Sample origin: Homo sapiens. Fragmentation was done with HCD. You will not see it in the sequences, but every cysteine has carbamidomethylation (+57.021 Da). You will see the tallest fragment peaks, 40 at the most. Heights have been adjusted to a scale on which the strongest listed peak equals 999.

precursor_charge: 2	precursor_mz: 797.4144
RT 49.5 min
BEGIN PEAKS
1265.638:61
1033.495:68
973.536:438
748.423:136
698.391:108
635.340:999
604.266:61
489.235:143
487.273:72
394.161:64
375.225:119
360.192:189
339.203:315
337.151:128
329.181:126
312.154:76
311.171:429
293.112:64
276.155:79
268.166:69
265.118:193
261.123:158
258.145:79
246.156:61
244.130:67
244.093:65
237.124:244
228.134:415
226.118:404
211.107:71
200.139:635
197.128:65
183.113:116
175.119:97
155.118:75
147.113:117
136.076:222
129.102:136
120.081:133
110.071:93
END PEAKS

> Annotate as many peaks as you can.
147.113	y1 +K
276.155	y2 +E
375.225	y3 +V
635.340	y5 +PY
748.423	y6 +L
973.536	y8 +PQ
487.273	y8²⁺
1265.638	y10 +YE
228.134	b2 +NL
329.181	b3 +T
129.102	y1-H2O
258.145	y2-H2O
211.107	b2-NH3
311.171	b3-H2O
312.154	b3-NH3
604.266	b5-NH3
200.139	a2
226.118	PQ internal
237.124	TY-CO internal
261.123	PY internal
265.118	TY internal
293.112	YE internal
339.203	PQL internal
360.192	PYV internal
394.161	TYE internal
489.235	PYVE internal
698.391	PQLPYV internal
136.076	Y immonium

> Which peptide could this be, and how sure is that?
NLTYEPQLPYVEK
Conf.: 99%

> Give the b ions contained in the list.
b2 and b3.

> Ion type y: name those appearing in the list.
y1, y2, y3, y5, y6, y8 and y10.

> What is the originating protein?
Tight junction protein 1 (TJP1, Q07157), residues 1036 to 1048.

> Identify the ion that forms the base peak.
m/z 635.340 = y5; the last 5 residues (PYVEK), charge 1+.